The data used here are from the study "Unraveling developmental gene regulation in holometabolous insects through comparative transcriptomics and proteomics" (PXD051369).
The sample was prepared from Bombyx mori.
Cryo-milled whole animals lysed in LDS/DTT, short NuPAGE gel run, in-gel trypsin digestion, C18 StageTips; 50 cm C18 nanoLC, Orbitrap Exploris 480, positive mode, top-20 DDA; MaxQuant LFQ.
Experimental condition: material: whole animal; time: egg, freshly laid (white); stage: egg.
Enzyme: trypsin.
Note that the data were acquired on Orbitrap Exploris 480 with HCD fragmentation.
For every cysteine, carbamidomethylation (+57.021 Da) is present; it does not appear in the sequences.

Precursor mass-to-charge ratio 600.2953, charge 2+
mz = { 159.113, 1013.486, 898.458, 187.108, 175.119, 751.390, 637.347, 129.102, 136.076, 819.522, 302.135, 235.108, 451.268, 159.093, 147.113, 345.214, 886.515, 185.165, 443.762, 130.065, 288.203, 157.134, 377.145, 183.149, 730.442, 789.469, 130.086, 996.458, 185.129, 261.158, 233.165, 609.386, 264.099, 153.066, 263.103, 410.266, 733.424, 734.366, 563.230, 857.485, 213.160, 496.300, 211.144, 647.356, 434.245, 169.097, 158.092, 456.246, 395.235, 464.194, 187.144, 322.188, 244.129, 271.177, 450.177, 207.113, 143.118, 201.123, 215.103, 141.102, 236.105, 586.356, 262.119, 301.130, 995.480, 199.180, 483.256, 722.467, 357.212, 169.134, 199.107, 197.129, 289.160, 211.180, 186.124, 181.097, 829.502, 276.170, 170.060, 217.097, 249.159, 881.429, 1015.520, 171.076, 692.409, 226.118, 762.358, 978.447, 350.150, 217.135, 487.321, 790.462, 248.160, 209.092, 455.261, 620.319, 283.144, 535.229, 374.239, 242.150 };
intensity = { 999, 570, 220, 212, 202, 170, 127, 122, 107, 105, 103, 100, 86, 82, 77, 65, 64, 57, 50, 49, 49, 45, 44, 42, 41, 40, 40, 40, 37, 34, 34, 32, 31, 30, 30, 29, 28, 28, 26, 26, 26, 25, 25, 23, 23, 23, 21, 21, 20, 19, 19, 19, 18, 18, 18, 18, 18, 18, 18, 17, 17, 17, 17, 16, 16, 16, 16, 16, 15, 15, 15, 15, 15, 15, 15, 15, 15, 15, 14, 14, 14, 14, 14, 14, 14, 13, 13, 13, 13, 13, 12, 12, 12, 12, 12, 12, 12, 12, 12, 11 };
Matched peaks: 159.113 -> a2, 1013.486 -> y7, 898.458 -> y6, 187.108 -> b2, 175.119 -> y1, 751.390 -> y5, 637.347 -> y4, 136.076 -> imm(Y), 302.135 -> b3, 235.108 -> internal-DF-CO, 451.268 -> y3, 159.093 -> imm(W), 288.203 -> y2, 377.145 -> internal-DFN, 996.458 -> y7-NH3, 263.103 -> internal-DF, 734.366 -> y5-NH3, 563.230 -> internal-DFNW, 434.245 -> y3-NH3, 169.097 -> b2-H2O, 158.092 -> y1-NH3, 464.194 -> internal-NWY, 271.177 -> y2-NH3, 215.103 -> internal-VD, 262.119 -> internal-FN, 301.130 -> internal-NW, 995.480 -> y7-H2O, 881.429 -> y6-NH3, 350.150 -> internal-WY, 620.319 -> y4-NH3
Putative peptide: SVDFNWYIR
Estimated confidence: secure
Other candidates: none
Modifications: none
Observed mass: 1198.576 Da